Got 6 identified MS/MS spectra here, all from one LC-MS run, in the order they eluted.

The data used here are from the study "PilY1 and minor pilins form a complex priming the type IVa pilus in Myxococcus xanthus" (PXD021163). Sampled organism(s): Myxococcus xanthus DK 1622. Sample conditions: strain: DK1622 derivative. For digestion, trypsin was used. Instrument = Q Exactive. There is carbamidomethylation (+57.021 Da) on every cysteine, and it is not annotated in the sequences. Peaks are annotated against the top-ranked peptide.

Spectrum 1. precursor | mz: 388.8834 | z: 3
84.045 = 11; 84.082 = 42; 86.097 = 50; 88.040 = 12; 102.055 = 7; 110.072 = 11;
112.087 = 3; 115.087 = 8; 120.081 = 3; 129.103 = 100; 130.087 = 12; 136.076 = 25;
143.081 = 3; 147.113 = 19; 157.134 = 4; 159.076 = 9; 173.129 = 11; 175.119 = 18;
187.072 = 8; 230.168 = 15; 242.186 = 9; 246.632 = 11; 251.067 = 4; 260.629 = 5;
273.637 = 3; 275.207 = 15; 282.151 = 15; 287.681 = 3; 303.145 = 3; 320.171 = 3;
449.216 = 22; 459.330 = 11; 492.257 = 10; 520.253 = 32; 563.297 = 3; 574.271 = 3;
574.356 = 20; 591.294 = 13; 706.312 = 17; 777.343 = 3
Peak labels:
84.045  E-H2O immonium
84.082  K-NH3 immonium
86.097  L/I immonium
88.040  D immonium
102.055  E immonium
112.087  R-NH3 immonium
115.087  int AA-CO
129.103  y1-H2O
130.087  y1-NH3
136.076  Y immonium
143.081  int AA
147.113  y1
159.076  int AD-CO
187.072  int AD
230.168  y4 2+
242.186  int LK
260.629  b4 2+
275.207  y2
287.681  y5 2+
303.145  b2-NH3
320.171  b2
449.216  b3
459.330  y4
492.257  a4
520.253  b4
563.297  a5
574.271  b5-NH3
574.356  y5
591.294  b5
706.312  b6
777.343  b7
Putative IDs: {"YREAADALKK": "99%"}

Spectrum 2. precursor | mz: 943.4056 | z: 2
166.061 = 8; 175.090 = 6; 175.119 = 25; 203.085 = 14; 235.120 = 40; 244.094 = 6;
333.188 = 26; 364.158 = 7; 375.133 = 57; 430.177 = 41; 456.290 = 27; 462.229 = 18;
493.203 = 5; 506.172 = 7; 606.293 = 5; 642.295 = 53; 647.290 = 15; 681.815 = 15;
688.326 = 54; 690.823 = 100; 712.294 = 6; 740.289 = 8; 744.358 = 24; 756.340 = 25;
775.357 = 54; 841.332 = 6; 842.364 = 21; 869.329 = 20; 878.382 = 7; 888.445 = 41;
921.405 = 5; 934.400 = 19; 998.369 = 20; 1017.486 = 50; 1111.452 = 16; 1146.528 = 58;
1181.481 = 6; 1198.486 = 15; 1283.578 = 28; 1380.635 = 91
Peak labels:
175.090  a2
175.119  y1
203.085  b2
235.120  int PH
244.094  int AGD
333.188  y3
364.158  int PHE
375.133  b4
462.229  y4
493.203  int PHEE
506.172  b5
642.295  y11 2+
681.815  y12-H2O 2+
688.326  y6
690.823  y12 2+
712.294  a7
740.289  b7
756.340  y13 2+
775.357  y7
841.332  a8
842.364  y15 2+
869.329  b8
888.445  y8
934.400  precursor-H2O 2+
998.369  b9
1017.486  y9
1111.452  b10
1146.528  y10
1198.486  b11
1283.578  y11
1380.635  y12
Putative IDs: {"MAGDMPHEELSPEEASR": "99%"}

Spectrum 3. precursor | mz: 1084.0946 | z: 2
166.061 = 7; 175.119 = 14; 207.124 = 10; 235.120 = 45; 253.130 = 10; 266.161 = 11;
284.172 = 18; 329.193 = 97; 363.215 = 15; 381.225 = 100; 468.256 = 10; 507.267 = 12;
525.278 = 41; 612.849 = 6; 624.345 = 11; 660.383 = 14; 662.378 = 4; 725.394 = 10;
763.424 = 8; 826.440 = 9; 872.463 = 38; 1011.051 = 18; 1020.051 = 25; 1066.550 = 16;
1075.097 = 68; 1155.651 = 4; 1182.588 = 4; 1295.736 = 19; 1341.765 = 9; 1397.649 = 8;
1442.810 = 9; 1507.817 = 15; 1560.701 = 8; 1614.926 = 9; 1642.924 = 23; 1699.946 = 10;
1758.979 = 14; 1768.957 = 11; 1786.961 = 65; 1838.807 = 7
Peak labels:
207.124  int PH-CO
235.120  int PH
266.161  y2-H2O
284.172  y2
363.215  y3-H2O
381.225  y3
468.256  y4
507.267  y5-H2O
525.278  y5
612.849  b12-H2O 2+
624.345  y6
660.383  b6
662.378  b13-H2O 2+
725.394  y7
763.424  b15-H2O 2+
826.440  y8
872.463  b8
1011.051  b20 2+
1066.550  y11-NH3
1075.097  precursor-H2O 2+
1155.651  b11
1295.736  y13
1341.765  b13
1442.810  b14
1507.817  y15
1614.926  a16
1642.924  b16
1699.946  b17
1758.979  a18
1768.957  b18-H2O
1786.961  b18
Putative IDs: {"YVAAVRPDLVASVTTVGSPHK": "99%"}

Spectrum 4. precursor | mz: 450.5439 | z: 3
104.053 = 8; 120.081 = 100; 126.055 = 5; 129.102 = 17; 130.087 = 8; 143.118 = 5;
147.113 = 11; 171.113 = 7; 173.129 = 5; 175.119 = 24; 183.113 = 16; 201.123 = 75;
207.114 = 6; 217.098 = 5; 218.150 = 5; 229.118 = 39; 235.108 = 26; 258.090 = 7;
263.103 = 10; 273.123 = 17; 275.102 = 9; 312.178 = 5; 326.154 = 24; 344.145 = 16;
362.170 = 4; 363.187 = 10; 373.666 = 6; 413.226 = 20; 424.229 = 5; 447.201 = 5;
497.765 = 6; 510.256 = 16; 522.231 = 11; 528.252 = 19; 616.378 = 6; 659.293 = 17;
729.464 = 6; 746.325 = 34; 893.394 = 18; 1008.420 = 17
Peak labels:
104.053  M immonium
120.081  F immonium
175.119  y1
201.123  a2
207.114  y3 2+
217.098  int FS-H2O
229.118  b2
235.108  int FS
263.103  int DF
312.178  y2
344.145  int DLD
373.666  y6 2+
413.226  y3
447.201  y7 2+
528.252  y4
659.293  y5
746.325  y6
893.394  y7
1008.420  y8
Putative IDs: {"IDLDFSMDTHR": "99%"}

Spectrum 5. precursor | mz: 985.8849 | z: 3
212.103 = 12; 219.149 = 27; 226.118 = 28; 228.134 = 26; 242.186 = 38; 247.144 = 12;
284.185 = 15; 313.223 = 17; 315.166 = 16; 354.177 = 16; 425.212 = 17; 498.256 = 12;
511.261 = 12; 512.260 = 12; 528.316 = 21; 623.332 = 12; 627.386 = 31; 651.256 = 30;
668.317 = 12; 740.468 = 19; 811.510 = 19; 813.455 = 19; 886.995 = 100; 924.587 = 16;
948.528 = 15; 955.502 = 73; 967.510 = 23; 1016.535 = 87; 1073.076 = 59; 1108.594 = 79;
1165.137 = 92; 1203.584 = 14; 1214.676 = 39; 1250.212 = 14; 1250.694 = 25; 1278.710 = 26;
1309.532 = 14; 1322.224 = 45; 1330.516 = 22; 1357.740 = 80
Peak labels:
212.103  int PN
228.134  int GAV
242.186  b2
313.223  b3
315.166  int SGAV
528.316  b6
627.386  b7
740.468  b8
811.510  b9
813.455  y15 2+
886.995  y16 2+
924.587  b10
1016.535  y19 2+
1073.076  y20 2+
1108.594  y21 2+
1165.137  y22 2+
1214.676  y23 2+
1278.710  y25 2+
1322.224  y26 2+
1357.740  y27 2+
Putative IDs: {"LKASGAVLALGSDFPVERPNVLAGLYAAR": "90%"}

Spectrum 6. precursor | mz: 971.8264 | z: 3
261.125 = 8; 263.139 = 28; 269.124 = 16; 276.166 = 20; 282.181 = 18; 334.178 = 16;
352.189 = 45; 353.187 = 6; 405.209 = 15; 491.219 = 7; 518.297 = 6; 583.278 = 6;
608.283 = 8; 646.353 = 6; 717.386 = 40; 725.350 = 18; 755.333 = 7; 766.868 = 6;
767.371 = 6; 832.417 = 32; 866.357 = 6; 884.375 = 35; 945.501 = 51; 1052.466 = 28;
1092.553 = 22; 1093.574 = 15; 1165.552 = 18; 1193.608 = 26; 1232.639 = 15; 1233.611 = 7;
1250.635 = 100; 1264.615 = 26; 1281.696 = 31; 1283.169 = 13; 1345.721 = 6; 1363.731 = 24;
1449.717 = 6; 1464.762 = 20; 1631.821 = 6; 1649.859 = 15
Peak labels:
276.166  y2
282.181  int PAL
405.209  y3
491.219  b10 2+
518.297  y4
583.278  b12 2+
608.283  b7-H2O
646.353  y5
717.386  y6
725.350  b15 2+
755.333  b8
766.868  b16-H2O 2+
767.371  b16-NH3 2+
832.417  y7
866.357  b9-H2O
884.375  b9
945.501  y8
1052.466  b11
1092.553  y9
1165.552  b12
1193.608  y10
1232.639  y11-H2O
1233.611  y11-NH3
1250.635  y11
1264.615  b13
1345.721  y12-H2O
1363.731  y12
1449.717  b15
1464.762  y13
1631.821  y15-H2O
1649.859  y15
Putative IDs: {"GGHSSTVEEPALVNATLGTFLDAQLETR": "99%"}